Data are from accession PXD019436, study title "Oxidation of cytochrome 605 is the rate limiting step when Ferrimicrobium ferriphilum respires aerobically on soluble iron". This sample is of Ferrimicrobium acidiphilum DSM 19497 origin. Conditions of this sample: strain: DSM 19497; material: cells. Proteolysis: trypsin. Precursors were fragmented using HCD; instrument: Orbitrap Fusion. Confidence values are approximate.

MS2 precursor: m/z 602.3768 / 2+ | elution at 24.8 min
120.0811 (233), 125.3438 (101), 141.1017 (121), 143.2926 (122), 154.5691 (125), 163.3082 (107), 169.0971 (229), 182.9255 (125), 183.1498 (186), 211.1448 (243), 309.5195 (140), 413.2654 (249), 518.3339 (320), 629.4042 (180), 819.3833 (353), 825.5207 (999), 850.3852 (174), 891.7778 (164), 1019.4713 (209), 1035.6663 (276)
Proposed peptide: PAPLPVPVTGKK [moderate]
Observed mass: 1202.739 Da
Peaks accounted for: 629.4042 is y6, 825.5207 is y8, 413.2654 is y8^2, 1035.6663 is y10, 518.3339 is y10^2, 169.0971 is b2, 141.1017 is a2, 183.1498 is internal PL-CO, 211.1448 is internal PL